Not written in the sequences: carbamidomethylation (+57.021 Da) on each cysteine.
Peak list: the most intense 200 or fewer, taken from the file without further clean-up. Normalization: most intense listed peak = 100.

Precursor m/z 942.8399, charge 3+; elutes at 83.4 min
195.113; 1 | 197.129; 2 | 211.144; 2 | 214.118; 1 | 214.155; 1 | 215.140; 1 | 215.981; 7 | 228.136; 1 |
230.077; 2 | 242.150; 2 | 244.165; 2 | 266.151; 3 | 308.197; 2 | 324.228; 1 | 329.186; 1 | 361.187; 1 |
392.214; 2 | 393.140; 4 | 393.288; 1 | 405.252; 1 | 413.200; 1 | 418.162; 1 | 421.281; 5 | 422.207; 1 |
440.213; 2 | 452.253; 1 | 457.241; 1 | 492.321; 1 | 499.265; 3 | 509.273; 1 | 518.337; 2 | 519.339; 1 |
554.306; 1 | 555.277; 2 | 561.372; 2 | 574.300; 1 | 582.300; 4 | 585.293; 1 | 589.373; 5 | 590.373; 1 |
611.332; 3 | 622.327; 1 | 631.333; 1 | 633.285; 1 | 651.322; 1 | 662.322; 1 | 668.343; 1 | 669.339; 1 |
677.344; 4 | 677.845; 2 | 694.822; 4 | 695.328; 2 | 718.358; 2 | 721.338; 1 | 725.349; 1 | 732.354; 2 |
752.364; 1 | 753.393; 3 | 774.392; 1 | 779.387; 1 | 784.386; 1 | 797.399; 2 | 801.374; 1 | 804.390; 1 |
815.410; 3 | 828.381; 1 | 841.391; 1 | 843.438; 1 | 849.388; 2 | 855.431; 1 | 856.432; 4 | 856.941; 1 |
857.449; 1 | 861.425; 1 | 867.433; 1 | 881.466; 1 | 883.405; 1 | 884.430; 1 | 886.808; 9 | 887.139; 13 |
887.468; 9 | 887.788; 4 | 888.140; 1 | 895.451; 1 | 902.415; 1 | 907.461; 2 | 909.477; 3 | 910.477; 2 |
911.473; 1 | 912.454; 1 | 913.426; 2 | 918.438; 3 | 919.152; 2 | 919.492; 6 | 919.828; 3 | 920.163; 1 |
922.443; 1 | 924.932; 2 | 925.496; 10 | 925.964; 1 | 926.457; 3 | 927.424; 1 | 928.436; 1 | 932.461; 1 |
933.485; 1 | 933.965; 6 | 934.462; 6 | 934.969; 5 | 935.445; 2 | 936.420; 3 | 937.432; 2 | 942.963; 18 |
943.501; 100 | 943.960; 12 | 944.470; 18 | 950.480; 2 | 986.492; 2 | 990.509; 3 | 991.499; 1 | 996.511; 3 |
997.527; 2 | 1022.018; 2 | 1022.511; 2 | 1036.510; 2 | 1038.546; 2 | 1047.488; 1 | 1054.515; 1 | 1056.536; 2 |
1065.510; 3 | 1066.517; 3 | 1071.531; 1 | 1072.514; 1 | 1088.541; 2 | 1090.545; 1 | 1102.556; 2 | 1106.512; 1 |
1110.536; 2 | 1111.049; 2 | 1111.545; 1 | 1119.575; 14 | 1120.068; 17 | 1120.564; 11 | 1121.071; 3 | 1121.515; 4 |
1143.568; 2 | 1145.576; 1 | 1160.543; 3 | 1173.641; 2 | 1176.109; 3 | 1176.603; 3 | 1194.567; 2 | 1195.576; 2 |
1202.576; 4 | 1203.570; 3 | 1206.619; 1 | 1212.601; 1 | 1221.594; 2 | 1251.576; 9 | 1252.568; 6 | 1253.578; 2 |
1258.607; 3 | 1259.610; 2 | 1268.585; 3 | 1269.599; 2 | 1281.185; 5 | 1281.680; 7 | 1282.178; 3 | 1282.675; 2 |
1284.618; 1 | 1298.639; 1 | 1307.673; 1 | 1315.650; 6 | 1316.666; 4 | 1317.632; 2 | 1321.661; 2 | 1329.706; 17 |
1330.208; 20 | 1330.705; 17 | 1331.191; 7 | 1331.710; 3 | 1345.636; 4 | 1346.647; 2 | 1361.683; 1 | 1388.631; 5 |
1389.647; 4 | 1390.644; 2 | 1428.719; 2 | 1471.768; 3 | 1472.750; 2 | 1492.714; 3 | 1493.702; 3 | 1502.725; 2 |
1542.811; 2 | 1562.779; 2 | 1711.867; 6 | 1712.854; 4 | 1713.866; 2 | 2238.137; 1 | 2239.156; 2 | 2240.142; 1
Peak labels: 611.332 is y6, 774.392 is y7 +Y, 861.425 is y8 +S, 918.438 is y9 +G, 1065.510 is y10 +F, 1194.567 is y11 +E, 1251.576 is y12 +G, 1388.631 is y13 +H, 694.822 is y13(2+), 1711.867 is y16 +PIL, 856.432 is y16(2+), 950.480 is y18(2+) +ST, 2238.137 is y22, 1119.575 is y22(2+), 1176.109 is y23(2+) +L, 1281.185 is y25(2+) +PL, 1329.706 is y26(2+) +P, 886.808 is y26(3+), 266.151 is b3 +APP, 589.373 is b6 +PLL, 422.207 is y8-H2O(2+), 1047.488 is y10-H2O, 242.150 is internal VAA, 308.197 is internal PPL, 324.228 is internal PLL, 405.252 is internal PPPL, 421.281 is internal PPLL, 518.337 is internal PPPLL, 519.339 is internal PPPLL+i, 590.373 is b6+i, 695.328 is y13(2+)+i, 856.941 is y16(2+)+i, 857.449 is y16(2+)+2i, 887.139 is y26(3+)+i, 887.468 is y26(3+)+2i, 1066.517 is y10+i, 1120.068 is y22(2+)+i, 1120.564 is y22(2+)+2i, 1121.071 is y22(2+)+3i, 1176.603 is y23(2+)+i, 1195.576 is y11+i, 1281.680 is y25(2+)+i, 1282.178 is y25(2+)+2i, 1282.675 is y25(2+)+3i, 1330.208 is y26(2+)+i, 1330.705 is y26(2+)+2i, 2239.156 is y22+i, 2240.142 is y22+2i
Putative IDs:
1. APPPLLPVAASTPILHGEFGSYPANGPR, probability 0.90
PTMs: none; Chemical formula: C131H200N34O36; Monoisotopic mass: 2825.4864 Da; Error: +4.0 ppm; Explained intensity: 34%; Bond coverage: 14 of 27; Protein match: Sphingosine kinase 2 (Sphk2, Q9JIA7); Taxon: Mus musculus; Precursor neutral mass: 2825.498 Da

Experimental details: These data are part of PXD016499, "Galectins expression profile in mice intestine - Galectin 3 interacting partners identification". The sample material stems from Mus musculus. The sample: strain: C57BL/6; material: jejunum enterocytes. Protease: trypsin. The experiment used HCD for fragmentation.